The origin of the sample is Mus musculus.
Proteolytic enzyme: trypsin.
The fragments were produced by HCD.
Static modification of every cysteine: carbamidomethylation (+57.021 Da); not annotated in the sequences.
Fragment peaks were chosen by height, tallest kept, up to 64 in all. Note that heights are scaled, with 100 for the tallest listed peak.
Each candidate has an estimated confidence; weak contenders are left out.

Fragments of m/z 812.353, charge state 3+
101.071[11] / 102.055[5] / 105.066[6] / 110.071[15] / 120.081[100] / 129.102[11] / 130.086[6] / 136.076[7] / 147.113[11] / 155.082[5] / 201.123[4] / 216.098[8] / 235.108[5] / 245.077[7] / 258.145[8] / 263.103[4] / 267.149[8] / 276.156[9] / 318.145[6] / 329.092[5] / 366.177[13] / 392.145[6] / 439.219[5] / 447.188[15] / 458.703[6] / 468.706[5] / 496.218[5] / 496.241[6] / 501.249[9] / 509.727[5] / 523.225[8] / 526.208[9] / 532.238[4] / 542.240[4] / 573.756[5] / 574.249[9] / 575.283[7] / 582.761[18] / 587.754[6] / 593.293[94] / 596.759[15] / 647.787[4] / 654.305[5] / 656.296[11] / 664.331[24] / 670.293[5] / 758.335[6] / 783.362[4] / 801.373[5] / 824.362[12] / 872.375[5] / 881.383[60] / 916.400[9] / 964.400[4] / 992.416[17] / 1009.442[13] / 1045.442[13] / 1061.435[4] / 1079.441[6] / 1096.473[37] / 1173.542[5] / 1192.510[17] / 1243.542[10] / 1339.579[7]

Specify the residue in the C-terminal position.
Lysine, symbol K.

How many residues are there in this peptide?
It has 20 residues.

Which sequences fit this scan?
IN[+0.9840]HCKFDEFFSQGCAPGYEK, probability 95%

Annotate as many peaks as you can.
101.071 = Q immonium; 102.055 = E immonium; 110.071 = H immonium; 120.081 = F immonium; 129.102 = y1-H2O; 130.086 = y1-NH3; 136.076 = Y immonium; 147.113 = y1; 155.082 = int. PG; 201.123 = a2; 216.098 = int. SQ; 235.108 = int. FS; 245.077 = int. DE; 258.145 = y2-H2O; 263.103 = int. FD; 276.156 = y2; 318.145 = int. PGY; 366.177 = b3; 392.145 = int. FDE; 439.219 = y3; 447.188 = int. PGYE; 458.703 = b7++; 496.218 = y9-H2O++; 496.241 = y4; 523.225 = b8++; 526.208 = b4; 575.283 = y5-H2O; 587.754 = b9-H2O++; 593.293 = y5; 596.759 = b9++; 654.305 = b5; 664.331 = y6; 670.293 = b10++; 783.362 = b6-H2O; 801.373 = b6; 824.362 = y7; 881.383 = y8; 916.400 = b7; 992.416 = y9-NH3; 1009.442 = y9; 1045.442 = b8; 1079.441 = y10-NH3; 1096.473 = y10; 1192.510 = b9; 1243.542 = y11; 1339.579 = b10

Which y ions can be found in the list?
y1, y2, y3, y4, y5, y6, y7, y8, y9, y10 and y11.